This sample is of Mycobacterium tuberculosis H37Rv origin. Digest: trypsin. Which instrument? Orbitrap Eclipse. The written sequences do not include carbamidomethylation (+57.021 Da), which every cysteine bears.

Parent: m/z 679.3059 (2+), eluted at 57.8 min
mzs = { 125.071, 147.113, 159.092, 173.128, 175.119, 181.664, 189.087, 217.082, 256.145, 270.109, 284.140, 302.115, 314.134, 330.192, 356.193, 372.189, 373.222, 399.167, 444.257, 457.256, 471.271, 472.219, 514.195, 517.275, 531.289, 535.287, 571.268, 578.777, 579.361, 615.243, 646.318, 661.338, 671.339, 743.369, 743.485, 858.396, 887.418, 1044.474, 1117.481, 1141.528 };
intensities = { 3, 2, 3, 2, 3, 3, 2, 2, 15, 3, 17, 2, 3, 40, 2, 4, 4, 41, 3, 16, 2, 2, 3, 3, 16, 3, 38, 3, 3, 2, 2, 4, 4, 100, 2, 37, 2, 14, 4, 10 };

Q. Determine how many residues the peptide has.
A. 12 residues.

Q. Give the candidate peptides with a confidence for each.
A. TDPWDPDSAPTR, 99%

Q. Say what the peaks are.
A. [(175.119, "y1 +R"), (373.222, "y3 +PT"), (444.257, "y4 +A"), (531.289, "y5 +S"), (646.318, "y6 +D"), (743.369, "y7 +P"), (372.189, "y7^2+"), (858.396, "y8 +D"), (1044.474, "y9 +W"), (1141.528, "y10 +P"), (571.268, "y10^2+"), (217.082, "b2 +TD"), (314.134, "b3 +P"), (615.243, "b5 +WD"), (356.193, "y3-17"), (189.087, "a2"), (256.145, "PW-28 internal"), (284.140, "PW internal"), (302.115, "WD internal"), (399.167, "DPW internal"), (514.195, "DPWD internal"), (159.092, "imm. W")]

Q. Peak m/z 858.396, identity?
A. mz=858.396; ion=y8; description=the last 8 residues (DPDSAPTR), charge 1+